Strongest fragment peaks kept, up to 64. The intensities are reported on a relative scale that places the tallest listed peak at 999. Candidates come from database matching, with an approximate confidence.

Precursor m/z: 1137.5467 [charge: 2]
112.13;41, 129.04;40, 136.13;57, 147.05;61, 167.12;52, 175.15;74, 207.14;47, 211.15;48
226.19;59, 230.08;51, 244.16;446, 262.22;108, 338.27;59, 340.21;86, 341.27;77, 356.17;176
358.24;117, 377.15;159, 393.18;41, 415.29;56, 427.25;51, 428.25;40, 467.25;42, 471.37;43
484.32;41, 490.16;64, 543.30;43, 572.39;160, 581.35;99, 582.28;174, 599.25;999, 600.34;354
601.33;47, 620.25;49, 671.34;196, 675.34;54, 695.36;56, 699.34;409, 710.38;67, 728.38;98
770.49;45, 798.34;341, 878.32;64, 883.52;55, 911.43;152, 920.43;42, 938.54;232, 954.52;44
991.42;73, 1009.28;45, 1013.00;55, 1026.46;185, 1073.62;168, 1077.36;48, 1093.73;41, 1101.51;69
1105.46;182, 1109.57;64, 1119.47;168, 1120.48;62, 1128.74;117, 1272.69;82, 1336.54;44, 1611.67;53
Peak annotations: 147.05 (y1 +K), 244.16 (y2 +P), 358.24 (y3 +N), 599.25 (y6 +PGS), 728.38 (y7 +E), 938.54 (y9 +PL), 1101.51 (y10 +Y), 699.34 (b6), 798.34 (b7 +V), 911.43 (b8 +I), 1026.46 (b9 +D), 1336.54 (b11 +M(+15.99)Y), 129.04 (y1-18), 226.19 (y2-18), 340.21 (y3-18), 427.25 (y4-18), 484.32 (y5-18), 581.35 (y6-18), 710.38 (y7-18), 920.43 (y9-18), 954.52 (y17-18^2), 572.39 (a5), 671.34 (a6), 770.49 (a7), 883.52 (a8), 582.28 (b5-18 or y6-17), 1128.74 (precursor-18^2), 136.13 (Y immonium)
Leading candidate: GQYGH(+57.02)VVIDM(+15.99)YPLEPGSNPK
Assignment confidence: low
Close rivals: (+57.02)-GQYGHVVIDM(+15.99)YPLEPGSNPK, very low
The doubt is over which residue is modified.
Neutral mass: 2273.079 Da

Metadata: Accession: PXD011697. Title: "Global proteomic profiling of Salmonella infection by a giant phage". The sample was prepared from Salmonella phage SPN3US. Sample conditions: material: cells; medium: M9CA medium with glucose. Cleavage enzyme: trypsin. MS/MS acquired on Orbitrap Fusion Lumos. Low-resolution MS/MS; allow 0.5 m/z on fragment masses.